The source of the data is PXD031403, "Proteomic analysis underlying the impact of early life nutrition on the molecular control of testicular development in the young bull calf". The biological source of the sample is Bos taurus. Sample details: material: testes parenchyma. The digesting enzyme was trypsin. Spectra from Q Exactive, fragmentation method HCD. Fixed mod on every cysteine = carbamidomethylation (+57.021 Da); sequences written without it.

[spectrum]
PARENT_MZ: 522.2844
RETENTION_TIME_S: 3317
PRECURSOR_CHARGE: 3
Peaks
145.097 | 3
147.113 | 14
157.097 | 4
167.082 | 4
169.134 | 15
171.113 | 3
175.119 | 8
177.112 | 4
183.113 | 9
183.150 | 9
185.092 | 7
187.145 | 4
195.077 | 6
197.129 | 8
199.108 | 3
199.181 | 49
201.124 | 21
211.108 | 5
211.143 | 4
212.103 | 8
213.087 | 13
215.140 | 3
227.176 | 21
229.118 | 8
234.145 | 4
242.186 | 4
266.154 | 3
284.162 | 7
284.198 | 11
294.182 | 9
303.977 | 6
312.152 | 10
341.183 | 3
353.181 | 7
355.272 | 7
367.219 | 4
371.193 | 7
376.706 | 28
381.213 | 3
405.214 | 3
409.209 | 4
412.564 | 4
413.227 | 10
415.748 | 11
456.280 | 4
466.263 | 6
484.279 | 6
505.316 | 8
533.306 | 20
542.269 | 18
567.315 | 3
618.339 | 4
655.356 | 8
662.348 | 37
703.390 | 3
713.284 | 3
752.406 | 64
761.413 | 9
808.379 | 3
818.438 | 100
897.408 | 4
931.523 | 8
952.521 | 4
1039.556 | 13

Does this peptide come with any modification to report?
None.

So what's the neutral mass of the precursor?
Neutral mass: 1563.831 Da; formula: (m/z − 1.00728) × 3.

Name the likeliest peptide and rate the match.
EVTPVSSIPIETHR
Estimated probability: 99%

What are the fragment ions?
175.119 is y1, 201.124 is a2, 211.108 is b2-18, 229.118 is b2, 284.162 is int(PVS), 312.152 is b3-18, 371.193 is int(PVSS), 376.706 is y6(2+), 409.209 is b4-18, 412.564 is y11(3+), 413.227 is y3, 484.279 is int(PVSSI), 542.269 is y4, 618.339 is y11(2+), 655.356 is y5, 752.406 is y6, 952.521 is y8, 1039.556 is y9